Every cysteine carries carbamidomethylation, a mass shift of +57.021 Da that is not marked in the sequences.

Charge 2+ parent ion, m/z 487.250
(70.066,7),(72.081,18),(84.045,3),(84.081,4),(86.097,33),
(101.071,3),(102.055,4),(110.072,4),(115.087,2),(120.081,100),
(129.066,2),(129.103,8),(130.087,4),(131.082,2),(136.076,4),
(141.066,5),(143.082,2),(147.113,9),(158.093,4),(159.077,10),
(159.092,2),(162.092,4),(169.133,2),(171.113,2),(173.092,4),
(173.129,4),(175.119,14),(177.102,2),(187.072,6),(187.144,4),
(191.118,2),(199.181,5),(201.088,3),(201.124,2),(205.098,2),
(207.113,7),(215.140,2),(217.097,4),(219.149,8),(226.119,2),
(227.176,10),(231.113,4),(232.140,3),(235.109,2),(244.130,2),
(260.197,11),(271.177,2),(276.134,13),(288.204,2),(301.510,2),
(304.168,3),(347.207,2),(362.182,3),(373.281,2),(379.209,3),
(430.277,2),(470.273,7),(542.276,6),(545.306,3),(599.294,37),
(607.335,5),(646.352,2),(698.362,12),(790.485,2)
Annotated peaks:
| m/z | ion |
|---|---|
| 72.08 | imm. V |
| 101.07 | a2 |
| 120.08 | imm. F |
| 129.07 | b2 |
| 136.08 | imm. Y |
| 158.09 | y1-NH3 |
| 175.12 | y1 |
| 177.10 | internal-GF-CO |
| 205.10 | internal-GF |
| 232.14 | y2 |
| 276.13 | b3 |
| 304.17 | internal-GFV |
| 362.18 | y3-NH3 |
| 379.21 | y3 |
| 542.28 | y4 |
| 599.29 | y5 |
| 698.36 | y6 |
Peptide call: AGFVGYFGR
Posterior probability: 99%
Lower-ranked matches: none
Modifications: none
Molecular formula: C47H64N12O11
Cleavages seen: 7 of 8
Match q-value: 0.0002
Species: Streptomyces peucetius
Order not shown by the fragments: A1-G2

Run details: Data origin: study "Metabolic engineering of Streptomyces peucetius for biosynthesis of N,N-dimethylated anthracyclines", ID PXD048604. The sample under study is from Streptomyces peucetius subsp. caesius. Enzymatic digestion was performed using trypsin. MS instrument: Q Exactive HF | fragmentation: HCD.